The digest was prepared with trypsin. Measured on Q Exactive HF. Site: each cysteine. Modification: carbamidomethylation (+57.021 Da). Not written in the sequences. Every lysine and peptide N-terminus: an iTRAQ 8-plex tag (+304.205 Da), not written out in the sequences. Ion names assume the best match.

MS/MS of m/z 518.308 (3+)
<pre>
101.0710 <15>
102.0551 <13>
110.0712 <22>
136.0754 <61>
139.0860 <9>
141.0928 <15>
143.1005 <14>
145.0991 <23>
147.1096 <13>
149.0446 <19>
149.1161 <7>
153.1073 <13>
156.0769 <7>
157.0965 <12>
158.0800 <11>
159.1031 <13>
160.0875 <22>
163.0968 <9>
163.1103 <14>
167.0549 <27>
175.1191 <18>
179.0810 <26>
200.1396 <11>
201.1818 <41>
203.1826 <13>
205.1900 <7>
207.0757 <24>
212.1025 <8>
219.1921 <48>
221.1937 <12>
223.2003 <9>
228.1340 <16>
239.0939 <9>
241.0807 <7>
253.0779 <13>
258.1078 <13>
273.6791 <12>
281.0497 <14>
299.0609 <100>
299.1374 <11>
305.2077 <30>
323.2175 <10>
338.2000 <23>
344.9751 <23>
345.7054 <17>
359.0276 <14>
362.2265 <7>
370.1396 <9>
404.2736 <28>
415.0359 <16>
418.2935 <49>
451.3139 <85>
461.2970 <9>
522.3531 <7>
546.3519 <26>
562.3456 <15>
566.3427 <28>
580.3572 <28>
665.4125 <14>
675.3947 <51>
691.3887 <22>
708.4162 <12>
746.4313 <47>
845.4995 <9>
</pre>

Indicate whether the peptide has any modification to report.
No, none to report.

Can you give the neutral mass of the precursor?
Result 1551.902 Da; calc: (m/z − 1.00728) × 3.

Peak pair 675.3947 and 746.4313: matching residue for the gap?
The gap amounts to 71.0366; the matching residue is alanine (A) at residue mass 71.0371.

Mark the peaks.
y1 = 451.31; b3 = 675.39; b1 = 418.29; b4 = 746.43; y2 = 580.36; b2 = 546.35; y3-NH3 = 691.39; y3-H2O^2 = 345.71; y2-H2O = 562.35; imm. Q = 101.07; imm. E = 102.06; y3 = 708.42; b5 = 845.50

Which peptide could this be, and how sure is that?
- LQEAVQEK (high)